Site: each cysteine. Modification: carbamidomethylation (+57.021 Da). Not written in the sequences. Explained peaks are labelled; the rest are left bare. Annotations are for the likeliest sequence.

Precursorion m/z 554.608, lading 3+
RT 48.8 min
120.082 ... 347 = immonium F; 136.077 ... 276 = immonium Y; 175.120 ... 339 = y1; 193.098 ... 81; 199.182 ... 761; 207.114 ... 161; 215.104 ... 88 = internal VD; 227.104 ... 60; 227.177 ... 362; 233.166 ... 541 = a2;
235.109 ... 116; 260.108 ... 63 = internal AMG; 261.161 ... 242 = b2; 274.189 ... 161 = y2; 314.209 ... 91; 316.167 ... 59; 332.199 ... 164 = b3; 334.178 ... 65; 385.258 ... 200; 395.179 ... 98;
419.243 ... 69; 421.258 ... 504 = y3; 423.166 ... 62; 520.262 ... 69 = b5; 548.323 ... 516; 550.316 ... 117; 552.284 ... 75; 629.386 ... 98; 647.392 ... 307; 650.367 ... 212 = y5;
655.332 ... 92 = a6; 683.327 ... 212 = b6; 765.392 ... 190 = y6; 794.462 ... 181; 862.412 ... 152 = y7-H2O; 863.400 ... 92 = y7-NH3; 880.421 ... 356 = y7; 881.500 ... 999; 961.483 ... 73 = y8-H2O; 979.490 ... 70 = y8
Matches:
1) FIAMGYVDDTQFVR [99%]
Elemental formula: C76H112N18O22S; Theoretical neutral mass: 1660.7919 Da; Share of listed intensity explained: 49%; Protein match: HLA class I histocompatibility antigen, alpha chain G (HLA-G, P17693); Location: 46-59; Organism: Homo sapiens; Precursor neutral mass: 1660.802 Da; Stretches of unproven order: F1-I2, M4-G5, T10-Q11

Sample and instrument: This sample is of Homo sapiens origin. The protein sample was treated with trypsin for digestion. The method of fragmentation was HCD.